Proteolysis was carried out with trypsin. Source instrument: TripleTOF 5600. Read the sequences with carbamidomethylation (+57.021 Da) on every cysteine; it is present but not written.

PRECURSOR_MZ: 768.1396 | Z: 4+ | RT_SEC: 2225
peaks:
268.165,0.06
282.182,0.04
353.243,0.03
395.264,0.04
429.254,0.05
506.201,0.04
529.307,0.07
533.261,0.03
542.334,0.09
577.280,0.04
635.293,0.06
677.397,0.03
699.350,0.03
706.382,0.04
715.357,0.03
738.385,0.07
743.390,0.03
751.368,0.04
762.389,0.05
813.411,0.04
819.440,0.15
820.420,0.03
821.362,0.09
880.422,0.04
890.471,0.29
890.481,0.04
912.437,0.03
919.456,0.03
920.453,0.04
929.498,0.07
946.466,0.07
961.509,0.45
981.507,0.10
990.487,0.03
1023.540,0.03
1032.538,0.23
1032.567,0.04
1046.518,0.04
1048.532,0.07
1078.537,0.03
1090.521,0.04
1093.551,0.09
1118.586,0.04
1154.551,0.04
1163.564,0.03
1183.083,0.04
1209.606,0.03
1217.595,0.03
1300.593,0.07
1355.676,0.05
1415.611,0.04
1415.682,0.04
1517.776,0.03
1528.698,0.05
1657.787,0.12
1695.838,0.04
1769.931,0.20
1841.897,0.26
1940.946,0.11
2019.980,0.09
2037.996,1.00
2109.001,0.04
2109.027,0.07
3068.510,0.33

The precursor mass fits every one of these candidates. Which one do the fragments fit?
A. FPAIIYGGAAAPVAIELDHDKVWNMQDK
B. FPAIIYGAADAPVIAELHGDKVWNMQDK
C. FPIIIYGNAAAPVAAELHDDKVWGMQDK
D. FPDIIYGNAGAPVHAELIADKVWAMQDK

Which one? A, FPAIIYGGAAAPVAIELDHDKVWNMQDK. Counting the matched b and y ions gives 24 for A, 12 for B, 1 for C and 4 for D.

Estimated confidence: confident
Peak labels:
  268.165 APV internal
  282.182 PAI internal
  395.264 PAII internal
  429.254 b4
  542.334 b5
  635.293 y5
  762.389 b7
  819.440 b8
  821.362 y6
  890.481 b9
  912.437 y15-H2O++
  920.453 y7
  961.509 b10
  1032.538 b11
  1046.518 y18-NH3++
  1048.532 y8
  1090.521 y19++
  1154.551 y21++
  1163.564 y9
  1183.083 y22++
  1209.606 b23-NH3++
  1300.593 y10
  1415.611 y11
  1528.698 y12
  1657.787 y13
  1769.931 b18
  1841.897 y15
  1940.946 y16
  2019.980 y17-H2O
  2037.996 y17
  2109.027 y18